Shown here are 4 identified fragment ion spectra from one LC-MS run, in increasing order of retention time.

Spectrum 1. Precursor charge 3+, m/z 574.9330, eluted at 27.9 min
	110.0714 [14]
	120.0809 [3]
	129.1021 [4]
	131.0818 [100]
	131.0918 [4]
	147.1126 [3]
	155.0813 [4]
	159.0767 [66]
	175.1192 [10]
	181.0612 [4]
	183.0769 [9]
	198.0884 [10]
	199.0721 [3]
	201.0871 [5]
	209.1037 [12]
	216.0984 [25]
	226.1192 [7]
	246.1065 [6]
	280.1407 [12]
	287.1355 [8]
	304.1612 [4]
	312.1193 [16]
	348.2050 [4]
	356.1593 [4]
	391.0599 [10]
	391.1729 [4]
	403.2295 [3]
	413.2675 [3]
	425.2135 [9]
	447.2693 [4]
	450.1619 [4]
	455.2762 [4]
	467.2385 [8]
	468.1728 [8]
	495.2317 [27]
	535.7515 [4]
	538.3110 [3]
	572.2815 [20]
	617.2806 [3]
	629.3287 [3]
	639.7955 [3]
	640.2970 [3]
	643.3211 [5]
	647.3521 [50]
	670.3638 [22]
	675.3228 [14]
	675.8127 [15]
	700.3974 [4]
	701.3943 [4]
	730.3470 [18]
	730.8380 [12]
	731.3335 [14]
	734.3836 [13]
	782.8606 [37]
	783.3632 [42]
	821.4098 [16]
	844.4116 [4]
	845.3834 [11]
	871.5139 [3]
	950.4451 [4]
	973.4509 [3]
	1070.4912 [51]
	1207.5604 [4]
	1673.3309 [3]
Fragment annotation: y1 175.1192; y3 425.2135; y4 572.2815; y5 643.3211; y6 730.3470; y7 845.3834; y8 973.4509; y9 1070.4912; y9^2+ 535.7515; y10 1207.5604; y11^2+ 639.7955; y12^2+ 675.3228; y14^2+ 782.8606; b2 159.0767; b3 246.1065; y13-17^2+ 730.8380; b4-18 356.1593; a2 131.0818; int(SQ-18) 198.0884; int(AH) 209.1037; int(SQ) 216.0984; int(PQ) 226.1192; int(AAH) 280.1407; int(ASQ) 287.1355; imm. H 110.0714; imm. F 120.0809; y11^2+ iso1 640.2970; y13-17^2+ iso1 731.3335; y14^2+ iso1 783.3632
Top hit: SASQAAHPQDSAFSYR [confident]
Molecular formula: C73H107N23O26
Calculated mass: 1721.7758 Da
Bonds covered: 13 of 15
Protein match: GTPase-activating protein and VPS9 domain-containing protein 1 (GAPVD1, Q14C86)

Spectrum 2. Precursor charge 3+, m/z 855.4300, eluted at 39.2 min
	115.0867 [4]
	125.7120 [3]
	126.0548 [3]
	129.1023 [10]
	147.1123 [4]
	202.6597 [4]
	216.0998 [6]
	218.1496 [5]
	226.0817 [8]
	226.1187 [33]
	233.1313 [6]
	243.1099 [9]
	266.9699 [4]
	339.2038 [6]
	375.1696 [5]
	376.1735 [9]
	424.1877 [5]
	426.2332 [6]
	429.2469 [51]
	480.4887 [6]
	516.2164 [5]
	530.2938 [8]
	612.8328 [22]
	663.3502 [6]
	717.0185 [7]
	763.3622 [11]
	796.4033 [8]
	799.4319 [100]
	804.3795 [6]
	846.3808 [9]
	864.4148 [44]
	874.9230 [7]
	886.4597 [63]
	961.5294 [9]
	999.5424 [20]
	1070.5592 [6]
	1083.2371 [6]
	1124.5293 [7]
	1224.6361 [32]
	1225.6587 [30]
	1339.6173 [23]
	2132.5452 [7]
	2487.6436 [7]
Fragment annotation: y1 147.1123; y4 429.2469; y5 530.2938; y8 799.4319; y9 886.4597; y10 999.5424; y12 1224.6361; y12^2+ 612.8328; y13^2+ 663.3502; b7 763.3622; b8 864.4148; b10 1124.5293; b12 1339.6173; y1-18 129.1023; int(PQ) 226.1187; int(PQL) 339.2038; int(PQLS) 426.2332
Top hit: KSSSLEMTPYNTPQLSPATTPANK via the M+1 peak [fairly confident]
Molecular formula: C110H179N29O39S
Calculated mass: 2562.2636 Da
Bonds covered: 11 of 23
Protein match: GTPase-activating protein and VPS9 domain-containing protein 1 (GAPVD1, Q14C86)

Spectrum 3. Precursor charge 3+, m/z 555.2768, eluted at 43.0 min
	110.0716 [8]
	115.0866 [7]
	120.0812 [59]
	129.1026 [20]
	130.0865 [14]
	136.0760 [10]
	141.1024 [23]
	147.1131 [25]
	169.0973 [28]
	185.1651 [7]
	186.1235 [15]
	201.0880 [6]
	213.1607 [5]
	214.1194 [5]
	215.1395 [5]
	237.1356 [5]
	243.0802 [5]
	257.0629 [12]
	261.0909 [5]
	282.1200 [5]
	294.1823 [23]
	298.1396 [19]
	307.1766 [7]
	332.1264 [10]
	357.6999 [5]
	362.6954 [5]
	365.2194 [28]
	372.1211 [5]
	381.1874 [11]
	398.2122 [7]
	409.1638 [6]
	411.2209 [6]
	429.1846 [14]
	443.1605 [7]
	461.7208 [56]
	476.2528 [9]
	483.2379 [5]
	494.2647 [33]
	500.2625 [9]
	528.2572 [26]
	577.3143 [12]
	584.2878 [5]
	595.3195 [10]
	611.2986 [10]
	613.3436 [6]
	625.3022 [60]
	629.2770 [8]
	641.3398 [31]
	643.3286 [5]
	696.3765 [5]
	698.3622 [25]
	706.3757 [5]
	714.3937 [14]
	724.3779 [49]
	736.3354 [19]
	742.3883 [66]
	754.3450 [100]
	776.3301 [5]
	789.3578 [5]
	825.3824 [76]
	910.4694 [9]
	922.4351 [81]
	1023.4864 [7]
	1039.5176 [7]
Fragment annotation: y1 147.1131; y2 294.1823; y3 365.2194; y4 494.2647; y5 625.3022; y6 754.3450; y7 825.3824; y8 922.4351; y8^2+ 461.7208; y9 1023.4864; b4 429.1846; b5 528.2572; b6 641.3398; b7 742.3883; b10 1039.5176; y1-18 129.1026; y1-17 130.0865; y4-18 476.2528; y6-18 736.3354; b7-18 724.3779; b7-18^2+ 362.6954; b8-18^2+ 411.2209; a5 500.2625; a6 613.3436; a7 714.3937; int(PA-28) 141.1024; int(PA) 169.0973; int(VL-28) 185.1651; int(AE) 201.0880; int(VL) 213.1607; int(LT) 215.1395; int(HV) 237.1356; int(EM-18) 243.0802; int(EM) 261.0909; int(GSH) 282.1200; int(PAE) 298.1396; int(AEM) 332.1264; int(GSHV) 381.1874; imm. H 110.0716; imm. F 120.0812
Top hit: FGSHVLTPAEMEAFK [confident]
Molecular formula: C76H114N18O22S
Calculated mass: 1662.8076 Da
Bonds covered: 11 of 14
Protein match: GTPase-activating protein and VPS9 domain-containing protein 1 (GAPVD1, Q14C86)

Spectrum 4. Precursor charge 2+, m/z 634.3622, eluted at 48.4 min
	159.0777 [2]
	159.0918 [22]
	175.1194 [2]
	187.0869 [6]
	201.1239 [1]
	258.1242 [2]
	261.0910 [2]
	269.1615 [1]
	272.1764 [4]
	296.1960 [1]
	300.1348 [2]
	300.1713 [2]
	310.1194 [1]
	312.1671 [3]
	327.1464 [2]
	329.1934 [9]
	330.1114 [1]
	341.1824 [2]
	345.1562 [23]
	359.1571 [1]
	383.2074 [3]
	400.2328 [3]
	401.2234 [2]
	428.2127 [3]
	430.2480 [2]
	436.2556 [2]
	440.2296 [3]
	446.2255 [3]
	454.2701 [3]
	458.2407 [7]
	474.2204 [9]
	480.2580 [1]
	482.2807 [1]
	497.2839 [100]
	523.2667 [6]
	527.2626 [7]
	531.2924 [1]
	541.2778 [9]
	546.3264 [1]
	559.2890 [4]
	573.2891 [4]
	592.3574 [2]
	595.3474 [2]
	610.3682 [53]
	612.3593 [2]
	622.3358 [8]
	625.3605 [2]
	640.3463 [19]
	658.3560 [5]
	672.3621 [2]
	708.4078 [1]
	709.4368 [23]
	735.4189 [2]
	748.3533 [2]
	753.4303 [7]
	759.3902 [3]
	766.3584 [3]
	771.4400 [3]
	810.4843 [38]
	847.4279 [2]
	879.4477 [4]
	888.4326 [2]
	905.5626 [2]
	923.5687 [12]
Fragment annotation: y1 175.1194; y3 329.1934; y4 400.2328; y5 497.2839; y6 610.3682; y7 709.4368; y8 810.4843; y9 923.5687; b2 159.0777; b3 345.1562; b4 458.2407; b5 559.2890; b6 658.3560; b7 771.4400; y3-17 312.1671; y4-17 383.2074; y5-17 480.2580; y9-18 905.5626; y10-18^2+ 546.3264; b3-18 327.1464; b4-18 440.2296; b5-18 541.2778; b6-18 640.3463; b7-18 753.4303; a4 430.2480; a5 531.2924; precursor-18^2+ 625.3605; int(TV) 201.1239; int(AW) 258.1242; int(WL-28) 272.1764; int(WL) 300.1713; imm. W 159.0918
Top hit: SAWLTVLPAPGR [confident]
Molecular formula: C59H94N16O15
Calculated mass: 1266.7085 Da
Bonds covered: 9 of 11
Protein match: Fibroblast growth factor receptor 2 (FGFR2, P21802)

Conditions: In terms of species, the sample is from Homo sapiens. Peptides were fragmented with HCD.